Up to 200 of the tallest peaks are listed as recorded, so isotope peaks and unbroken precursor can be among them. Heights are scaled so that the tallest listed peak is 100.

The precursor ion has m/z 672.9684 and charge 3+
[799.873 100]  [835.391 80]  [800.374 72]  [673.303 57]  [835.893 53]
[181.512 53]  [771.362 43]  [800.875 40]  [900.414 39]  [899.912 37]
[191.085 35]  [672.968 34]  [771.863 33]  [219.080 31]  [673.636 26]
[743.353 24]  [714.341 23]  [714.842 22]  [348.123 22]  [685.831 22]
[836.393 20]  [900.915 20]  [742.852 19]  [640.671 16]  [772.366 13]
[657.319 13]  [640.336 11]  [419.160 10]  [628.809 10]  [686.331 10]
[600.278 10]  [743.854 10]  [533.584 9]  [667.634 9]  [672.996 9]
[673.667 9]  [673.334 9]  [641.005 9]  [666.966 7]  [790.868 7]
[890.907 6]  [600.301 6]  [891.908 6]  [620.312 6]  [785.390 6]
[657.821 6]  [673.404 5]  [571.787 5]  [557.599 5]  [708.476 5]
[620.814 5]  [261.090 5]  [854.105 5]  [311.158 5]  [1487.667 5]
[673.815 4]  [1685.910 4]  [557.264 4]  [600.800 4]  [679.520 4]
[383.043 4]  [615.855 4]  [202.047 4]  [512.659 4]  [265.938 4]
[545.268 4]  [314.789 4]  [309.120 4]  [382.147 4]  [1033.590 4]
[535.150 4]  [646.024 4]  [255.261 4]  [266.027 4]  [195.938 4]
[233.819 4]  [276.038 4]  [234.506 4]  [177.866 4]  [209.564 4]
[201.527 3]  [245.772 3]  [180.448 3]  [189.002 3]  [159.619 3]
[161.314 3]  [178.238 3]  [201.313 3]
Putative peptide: SMEAGGGGGGGGGGSRPGSANPSR
Estimated confidence: high
Modifications: none
Theoretical neutral mass: 2015.8828 Da
Precursor error: +0.3 ppm
Intensity explained: 77%
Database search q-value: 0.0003
Identified fragments:
191.085 → a(2)
219.080 → b(2)
261.090 → internal ME
348.123 → b(3)
419.160 → b(4)
557.264 → y(21)+++
557.599 → y(21)+++ isotope
571.787 → y(12)++
600.278 → y(22)+++
600.301 → y(13)++
600.800 → y(13)++ isotope
628.809 → y(14)++
657.319 → y(15)++
657.821 → y(15)++ isotope
666.966 → precursor-H2O+++
672.968 → precursor+++
673.303 → precursor+++ isotope
673.636 → precursor+++ 2nd isotope
685.831 → y(16)++
686.331 → y(16)++ isotope
714.341 → y(17)++
714.842 → y(17)++ isotope
742.852 → y(18)++
743.353 → y(18)++ isotope
743.854 → y(18)++ 2nd isotope
771.362 → y(19)++
771.863 → y(19)++ isotope
772.366 → y(19)++ 2nd isotope
785.390 → y(8)
790.868 → y(20)-H2O++
799.873 → y(20)++
800.374 → y(20)++ isotope
800.875 → y(20)++ 2nd isotope
835.391 → y(21)++
835.893 → y(21)++ isotope
836.393 → y(21)++ 2nd isotope
890.907 → y(22)-H2O++
899.912 → y(22)++
900.414 → y(22)++ isotope
900.915 → y(22)++ 2nd isotope

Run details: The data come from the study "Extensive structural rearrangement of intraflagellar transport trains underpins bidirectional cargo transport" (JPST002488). Sample source (organism): Chlamydomonas reinhardtii. Proteolysis was carried out with trypsin. Mass spectrometer: Orbitrap Eclipse.